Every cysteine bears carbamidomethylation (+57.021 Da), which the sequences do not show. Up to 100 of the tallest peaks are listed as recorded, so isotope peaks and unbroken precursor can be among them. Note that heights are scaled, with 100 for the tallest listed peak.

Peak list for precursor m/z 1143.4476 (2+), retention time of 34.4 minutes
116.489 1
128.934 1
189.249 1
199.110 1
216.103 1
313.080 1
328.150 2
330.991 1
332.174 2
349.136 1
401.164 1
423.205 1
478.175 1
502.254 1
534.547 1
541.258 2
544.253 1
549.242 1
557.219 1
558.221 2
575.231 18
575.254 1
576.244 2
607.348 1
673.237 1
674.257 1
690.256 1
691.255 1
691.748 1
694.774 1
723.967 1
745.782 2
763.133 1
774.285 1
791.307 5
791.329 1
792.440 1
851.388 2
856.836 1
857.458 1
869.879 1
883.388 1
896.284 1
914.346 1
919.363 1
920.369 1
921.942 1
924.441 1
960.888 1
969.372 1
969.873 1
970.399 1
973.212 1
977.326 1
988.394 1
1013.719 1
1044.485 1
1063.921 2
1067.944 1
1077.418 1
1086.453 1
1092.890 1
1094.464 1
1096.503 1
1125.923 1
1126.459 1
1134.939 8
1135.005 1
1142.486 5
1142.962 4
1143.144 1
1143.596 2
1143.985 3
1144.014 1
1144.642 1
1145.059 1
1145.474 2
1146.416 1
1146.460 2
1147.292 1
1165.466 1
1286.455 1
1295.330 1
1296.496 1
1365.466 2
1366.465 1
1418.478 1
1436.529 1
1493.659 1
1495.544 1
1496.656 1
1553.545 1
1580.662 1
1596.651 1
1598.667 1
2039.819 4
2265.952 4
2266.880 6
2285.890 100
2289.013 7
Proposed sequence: GHLDAELDAY[+79.9663]MAQTDPETND (probable)
PTMs: phosphorylation on Y10
Formula: C91H137N24O41PS
Theoretical neutral mass: 2284.8831 Da
Error: -1.1 ppm
Explained intensity: 60%
Protein match: Chromatin target of PRMT1 protein (CHTOP, Q9Y3Y2)
Location: 229-248
Organism: Homo sapiens
Precursor neutral mass: 2284.881 Da
Order not fixed by the main ion series: G1-D4, A5-D8, A9-Y10, T18-D20
Assigned peaks:
y3: 349.136
y4: 478.175
y5: 575.231
y6: 690.256
y7: 791.307
y8: 919.363
b4: 423.205
b8: 851.388
b10: 1165.466
b11: 1296.496
b14: 1596.651
b17++: 969.372
y5-H2O: 557.219
y6-NH3: 673.237
y7-NH3: 774.285
y12-NH3: 1418.478
b17-NH3++: 960.888
parent-H3PO4++: 1094.464
parent-NH3++: 1134.939
parent: 2285.890
internal PET: 328.150
b17++ iso1: 969.873

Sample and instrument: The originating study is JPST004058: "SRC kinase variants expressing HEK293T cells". Sample from Homo sapiens. The sample: strain: HEK293T; material: cell lysate; extract: TiO2 phosphopeptide enrichment. Enzymatic digestion was performed using trypsin.